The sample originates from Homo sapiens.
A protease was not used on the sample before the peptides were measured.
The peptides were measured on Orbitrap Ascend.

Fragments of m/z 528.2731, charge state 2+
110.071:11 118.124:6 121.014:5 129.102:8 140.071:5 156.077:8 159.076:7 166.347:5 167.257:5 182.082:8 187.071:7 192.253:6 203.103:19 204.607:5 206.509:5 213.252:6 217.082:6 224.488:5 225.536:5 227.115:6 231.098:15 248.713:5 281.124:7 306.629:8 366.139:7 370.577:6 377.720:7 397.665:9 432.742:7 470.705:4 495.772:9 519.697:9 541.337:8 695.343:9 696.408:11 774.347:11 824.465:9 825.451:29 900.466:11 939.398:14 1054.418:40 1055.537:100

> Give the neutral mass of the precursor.
That works out to 1054.532 Da: (m/z − 1.00728) × 2.

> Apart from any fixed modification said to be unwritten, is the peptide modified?
None to report.

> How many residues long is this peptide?
Number of residues: 9.

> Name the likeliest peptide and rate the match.
  TEEELKVAH [fairly high]

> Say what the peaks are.
110.07 → immonium H
156.08 → y1
203.10 → a2
227.12 → y2
231.10 → b2
696.41 → y6
825.45 → y7
900.47 → b8
1055.54 → prec